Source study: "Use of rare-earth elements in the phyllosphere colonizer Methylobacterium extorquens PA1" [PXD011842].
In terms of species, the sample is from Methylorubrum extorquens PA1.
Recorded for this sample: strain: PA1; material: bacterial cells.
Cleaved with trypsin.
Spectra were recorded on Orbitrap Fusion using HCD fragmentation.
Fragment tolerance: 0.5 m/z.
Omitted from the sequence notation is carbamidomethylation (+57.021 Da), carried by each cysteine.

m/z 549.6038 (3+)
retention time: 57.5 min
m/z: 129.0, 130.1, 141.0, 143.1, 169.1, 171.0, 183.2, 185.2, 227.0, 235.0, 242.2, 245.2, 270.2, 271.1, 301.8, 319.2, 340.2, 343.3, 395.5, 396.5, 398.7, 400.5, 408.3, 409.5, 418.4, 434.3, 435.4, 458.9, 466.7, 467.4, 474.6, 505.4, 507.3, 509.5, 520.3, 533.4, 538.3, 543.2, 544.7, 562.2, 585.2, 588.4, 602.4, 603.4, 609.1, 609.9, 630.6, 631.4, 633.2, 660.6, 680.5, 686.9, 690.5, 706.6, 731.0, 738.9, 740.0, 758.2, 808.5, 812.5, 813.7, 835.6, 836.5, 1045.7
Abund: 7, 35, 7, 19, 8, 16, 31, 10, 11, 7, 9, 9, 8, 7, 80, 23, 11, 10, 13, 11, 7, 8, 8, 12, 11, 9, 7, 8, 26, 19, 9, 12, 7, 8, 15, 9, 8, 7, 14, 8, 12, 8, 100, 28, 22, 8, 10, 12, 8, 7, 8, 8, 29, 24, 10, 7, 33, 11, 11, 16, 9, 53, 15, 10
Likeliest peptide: TRDFWEPLPADGSR
Posterior probability: 99%
Lower-ranked matches: none in contention
Error: +2.9 ppm
Share of listed intensity explained: 47%
Backbone bonds with an ion: 9 of 13
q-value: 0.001
Observed mass: 1645.790 Da
Stretches of unproven order: T1-R2, D3-F4, G12-R14
Peak identities:
  319.2 y3
  434.3 y4
  505.4 y5
  602.4 y6
  301.8 y6^2
  812.5 y8
  130.1 b2^2
  520.3 b4
  706.6 b5
  835.6 b6
  418.4 b6^2
  466.7 b7^2
  1045.7 b8
  245.2 y2-NH3
  603.4 y6 isotope
  813.7 y8 isotope
  836.5 b6 isotope